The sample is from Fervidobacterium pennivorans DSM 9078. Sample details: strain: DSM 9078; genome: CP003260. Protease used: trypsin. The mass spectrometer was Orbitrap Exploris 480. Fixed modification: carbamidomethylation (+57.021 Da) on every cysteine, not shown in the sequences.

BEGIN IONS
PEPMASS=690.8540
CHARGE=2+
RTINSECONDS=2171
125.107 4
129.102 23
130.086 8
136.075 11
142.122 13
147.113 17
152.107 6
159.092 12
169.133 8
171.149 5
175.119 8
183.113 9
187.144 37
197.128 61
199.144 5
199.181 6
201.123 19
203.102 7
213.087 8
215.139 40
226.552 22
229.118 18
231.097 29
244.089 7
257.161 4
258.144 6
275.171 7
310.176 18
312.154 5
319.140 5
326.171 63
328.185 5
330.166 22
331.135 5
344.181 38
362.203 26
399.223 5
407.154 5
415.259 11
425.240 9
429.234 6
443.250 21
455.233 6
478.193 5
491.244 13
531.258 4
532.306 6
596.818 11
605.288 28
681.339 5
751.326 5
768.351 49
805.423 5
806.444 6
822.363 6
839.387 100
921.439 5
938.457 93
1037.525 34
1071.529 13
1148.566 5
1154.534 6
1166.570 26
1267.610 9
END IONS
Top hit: LTEVVAYNESQK, 0.99
Calculated monoisotopic mass: 1379.6933 Da
Precursor error: +0.1 ppm
Bond coverage: 11 of 11
Protein match: Ribosome maturation factor RimM (rimM, H9UBZ2)
Protein positions: 43-54
Species: Fervidobacterium pennivorans
Measured neutral mass: 1379.693 Da
Residues the ladder does not order: none
Assignments: y(1) at 147.113; y(2) at 275.171; y(3) at 362.203; y(4) at 491.244; y(5) at 605.288; y(6) at 768.351; y(7) at 839.387; y(8) at 938.457; y(9) at 1037.525; y(10) at 1166.570; y(11) at 1267.610; b(2) at 215.139; b(3) at 344.181; b(4) at 443.250; y(1)-H2O at 129.102; y(1)-NH3 at 130.086; y(2)-H2O at 257.161; y(2)-NH3 at 258.144; y(6)-NH3 at 751.326; y(7)-NH3 at 822.363; y(8)-NH3 at 921.439; y(10)-H2O at 1148.566; b(2)-H2O at 197.128; b(3)-H2O at 326.171; b(4)-H2O at 425.240; a(2) at 187.144; internal VV-CO at 171.149; internal VV at 199.144; internal EV-CO at 201.123; internal TE-CO at 203.102; internal TE-H2O at 213.087; internal EV at 229.118; internal TE at 231.097; internal EVV-H2O at 310.176; internal TEV-H2O at 312.154; internal EVV at 328.185; internal TEV at 330.166; internal EVVA at 399.223; internal YNE at 407.154; internal TEVV at 429.234; internal AYNE at 478.193; immonium Y at 136.075